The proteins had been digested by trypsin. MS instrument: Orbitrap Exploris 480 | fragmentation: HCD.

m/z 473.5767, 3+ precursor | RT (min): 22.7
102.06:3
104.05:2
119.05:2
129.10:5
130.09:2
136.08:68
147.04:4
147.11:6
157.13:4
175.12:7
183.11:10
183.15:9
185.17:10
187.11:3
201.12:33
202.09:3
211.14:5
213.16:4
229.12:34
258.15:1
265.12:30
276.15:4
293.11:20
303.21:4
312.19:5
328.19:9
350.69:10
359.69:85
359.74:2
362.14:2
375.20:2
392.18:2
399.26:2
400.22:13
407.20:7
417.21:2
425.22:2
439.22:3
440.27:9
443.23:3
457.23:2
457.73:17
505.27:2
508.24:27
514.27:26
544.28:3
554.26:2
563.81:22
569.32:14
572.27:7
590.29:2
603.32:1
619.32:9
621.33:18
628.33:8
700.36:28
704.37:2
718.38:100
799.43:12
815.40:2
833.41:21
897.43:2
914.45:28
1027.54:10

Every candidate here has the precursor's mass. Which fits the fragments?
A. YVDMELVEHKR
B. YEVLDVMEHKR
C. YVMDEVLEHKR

Candidate B. Matched b and y fragment ions: 5 for A, 16 for B and 5 for C.

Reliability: confident, 99%
What each peak is: 175.12: y1, 303.21: y2, 440.27: y3, 569.32: y4, 700.36: y5, 799.43: y6, 400.22: y6(2+), 914.45: y7, 457.73: y7(2+), 1027.54: y8, 514.27: y8(2+), 563.81: y9(2+), 628.33: y10(2+), 293.11: b2, 392.18: b3, 505.27: b4, 276.15: y4-18(2+), 897.43: y7-17, 619.32: y10-18(2+), 265.12: a2, 185.17: internal VL-28, 213.16: internal VL, 328.19: internal VLD, 457.23: internal EVLD, 102.06: immonium E, 104.05: immonium M, 136.08: immonium Y
Looks chimeric with: IDPLTMEK/2 at m/z 473.75, with 147.11: y1, 229.12: b2, 407.20: y3, 508.24: y4, 621.33: y5, 718.38: y6, 833.41: y7